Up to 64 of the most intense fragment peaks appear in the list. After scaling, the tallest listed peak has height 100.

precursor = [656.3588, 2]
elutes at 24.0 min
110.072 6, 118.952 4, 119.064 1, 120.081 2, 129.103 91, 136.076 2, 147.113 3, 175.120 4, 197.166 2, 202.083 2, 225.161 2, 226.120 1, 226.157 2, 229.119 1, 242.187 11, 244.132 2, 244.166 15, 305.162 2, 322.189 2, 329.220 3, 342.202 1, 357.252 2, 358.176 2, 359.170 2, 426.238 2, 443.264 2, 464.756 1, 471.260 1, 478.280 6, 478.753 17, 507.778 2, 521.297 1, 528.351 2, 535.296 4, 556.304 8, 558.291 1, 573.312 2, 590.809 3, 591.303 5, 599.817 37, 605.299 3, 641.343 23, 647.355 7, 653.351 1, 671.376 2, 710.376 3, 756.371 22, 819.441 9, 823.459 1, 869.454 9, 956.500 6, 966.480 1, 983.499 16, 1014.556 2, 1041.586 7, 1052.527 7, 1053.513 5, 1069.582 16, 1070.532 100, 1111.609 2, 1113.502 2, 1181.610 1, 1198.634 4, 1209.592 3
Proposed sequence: IKSNIDYGVFR
Estimated confidence: almost certain
Formula: C60H94N16O17; Mass error: +3.6 ppm; Cleavages seen: 9 of 10; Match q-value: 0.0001; Precursor neutral mass: 1310.703 Da
Labelled peaks:
110.072 6 <?>, 118.952 4 <?>, 119.064 1 <?>, 120.081 2 <F immonium>, 129.103 91 <?>, 136.076 2 <Y immonium>, 147.113 3 <?>, 175.120 4 <y1>, 197.166 2 <?>, 202.083 2 <internal SN>, 225.161 2 <b2-NH3>, 226.120 1 <?>, 226.157 2 <?>, 229.119 1 <internal ID>, 242.187 11 <b2>, 244.132 2 <?>, 244.166 15 <?>, 305.162 2 <y2-NH3>, 322.189 2 <y2>, 329.220 3 <b3>, 342.202 1 <?>, 357.252 2 <?>, 358.176 2 <?>, 359.170 2 <?>, 426.238 2 <b4-NH3>, 443.264 2 <b4>, 464.756 1 <?>, 471.260 1 <?>, 478.280 6 <y4>, 478.753 17 <?>, 507.778 2 <?>, 521.297 1 <?>, 528.351 2 <?>, 535.296 4 <?>, 556.304 8 <?>, 558.291 1 <?>, 573.312 2 <?>, 590.809 3 <y10-H2O++>, 591.303 5 <y10-NH3++>, 599.817 37 <y10++>, 605.299 3 <?>, 641.343 23 <y5>, 647.355 7 <precursor-H2O++>, 653.351 1 <?>, 671.376 2 <b6>, 710.376 3 <?>, 756.371 22 <y6>, 819.441 9 <?>, 823.459 1 <?>, 869.454 9 <y7>, 956.500 6 <?>, 966.480 1 <y8-NH3>, 983.499 16 <y8>, 1014.556 2 <?>, 1041.586 7 <?>, 1052.527 7 <y9-H2O>, 1053.513 5 <y9-NH3>, 1069.582 16 <?>, 1070.532 100 <y9>, 1111.609 2 <?>, 1113.502 2 <?>, 1181.610 1 <y10-NH3>, 1198.634 4 <y10>, 1209.592 3 <?>
Likely also present: RSDFITVHLPK (2+), giving 147.113 (y1), 244.166 (y2), 357.252 (y3), 359.170 (b3), 819.441 (b7), 956.500 (b8), 1069.582 (b9)

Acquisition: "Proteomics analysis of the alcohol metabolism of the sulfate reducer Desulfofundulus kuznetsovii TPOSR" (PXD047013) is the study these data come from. The sample comes from Desulfofundulus sp. TPOSR. Protease: trypsin. Acquired on Orbitrap Exploris 480 with HCD.